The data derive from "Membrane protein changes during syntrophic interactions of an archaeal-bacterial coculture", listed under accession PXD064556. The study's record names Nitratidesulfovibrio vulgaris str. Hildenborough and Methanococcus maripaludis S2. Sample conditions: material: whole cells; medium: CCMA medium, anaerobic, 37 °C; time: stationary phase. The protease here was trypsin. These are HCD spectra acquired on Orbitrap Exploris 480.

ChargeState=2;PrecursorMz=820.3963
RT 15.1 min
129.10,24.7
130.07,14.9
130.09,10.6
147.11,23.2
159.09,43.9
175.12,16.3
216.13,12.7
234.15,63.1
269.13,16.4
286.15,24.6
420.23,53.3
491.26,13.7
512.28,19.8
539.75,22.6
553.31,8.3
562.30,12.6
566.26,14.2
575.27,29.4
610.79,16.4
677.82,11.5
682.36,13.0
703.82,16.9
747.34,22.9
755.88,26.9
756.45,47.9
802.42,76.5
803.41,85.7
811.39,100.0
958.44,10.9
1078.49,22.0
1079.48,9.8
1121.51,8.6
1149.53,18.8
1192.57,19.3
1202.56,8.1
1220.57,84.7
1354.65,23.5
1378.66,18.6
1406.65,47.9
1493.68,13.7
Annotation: 129.10 [y1-H2O], 130.09 [y1-NH3], 147.11 [y1], 159.09 [immonium W], 216.13 [y2-H2O], 234.15 [y2], 269.13 [b2-NH3], 286.15 [b2], 420.23 [y3], 491.26 [y4], 539.75 [b10^2], 553.31 [b5], 562.30 [y5], 566.26 [b11-H2O^2], 575.27 [b11^2], 610.79 [b12^2], 677.82 [y13^2], 682.36 [b6], 703.82 [b13^2], 747.34 [b14^2], 755.88 [y14^2], 811.39 [prec-H2O^2], 958.44 [y9], 1078.49 [b10], 1149.53 [b11], 1192.57 [a12], 1202.56 [b12-H2O], 1220.57 [b12], 1354.65 [y13], 1378.66 [a13], 1406.65 [b13], 1493.68 [b14]
Candidates:
#1 ERPAVEGH[+15.9949]GEAAWSK (70%)
#2 none of these (30%)